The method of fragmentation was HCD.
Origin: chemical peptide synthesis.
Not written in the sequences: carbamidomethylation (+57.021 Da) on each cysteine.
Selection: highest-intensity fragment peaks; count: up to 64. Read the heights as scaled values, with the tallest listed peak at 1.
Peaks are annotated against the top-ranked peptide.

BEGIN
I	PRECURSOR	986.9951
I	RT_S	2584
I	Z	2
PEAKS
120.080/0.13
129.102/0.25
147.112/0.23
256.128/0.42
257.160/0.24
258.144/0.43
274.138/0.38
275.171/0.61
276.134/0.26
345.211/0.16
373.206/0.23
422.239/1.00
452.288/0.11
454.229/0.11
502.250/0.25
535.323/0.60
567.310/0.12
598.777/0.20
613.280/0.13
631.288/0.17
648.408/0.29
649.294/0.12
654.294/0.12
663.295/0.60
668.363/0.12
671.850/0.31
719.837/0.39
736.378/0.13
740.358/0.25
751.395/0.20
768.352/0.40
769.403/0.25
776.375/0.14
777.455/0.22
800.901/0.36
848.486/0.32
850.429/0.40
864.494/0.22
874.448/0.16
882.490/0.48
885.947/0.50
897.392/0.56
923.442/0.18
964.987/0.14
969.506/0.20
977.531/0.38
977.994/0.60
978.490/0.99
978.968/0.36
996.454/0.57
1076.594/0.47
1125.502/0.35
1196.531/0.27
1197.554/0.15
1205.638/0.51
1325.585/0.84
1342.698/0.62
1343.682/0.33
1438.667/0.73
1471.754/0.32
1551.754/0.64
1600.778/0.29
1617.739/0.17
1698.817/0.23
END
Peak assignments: 147.112 = y1; 275.171 = y2; 422.239 = y3; 535.323 = y4; 648.408 = y5; 777.455 = y6; 848.486 = y7; 977.531 = y8; 1076.594 = y9; 1205.638 = y10; 1342.698 = y11; 671.850 = y11²⁺; 1471.754 = y12; 736.378 = y12²⁺; 1600.778 = y13; 800.901 = y13²⁺; 850.429 = y14²⁺; 885.947 = y15²⁺; 274.138 = b3; 373.206 = b4; 502.250 = b5; 631.288 = b6; 768.352 = b7; 897.392 = b8; 996.454 = b9; 1125.502 = b10; 1196.531 = b11; 598.777 = b11²⁺; 1325.585 = b12; 663.295 = b12²⁺; 1438.667 = b13; 719.837 = b13²⁺; 1551.754 = b14; 776.375 = b14²⁺; 1698.817 = b15; 129.102 = y1-H2O; 257.160 = y2-H2O; 258.144 = y2-NH3; 256.128 = b3-H2O; 613.280 = b6-H2O; 654.294 = b12-H2O²⁺; 345.211 = a4; 740.358 = a7; 977.994 = precursor-H2O²⁺; 978.490 = precursor-NH3²⁺; 276.134 = internal FQ; 120.080 = imm F
Best hit: TTAVEEHEVEAEILFQK, probability 99%
Elemental formula: C87H137N21O31; Calculated monoisotopic mass: 1971.9789 Da; Bonds covered: 15 of 16; Neutral mass: 1971.976 Da; Residues the ladder does not order: none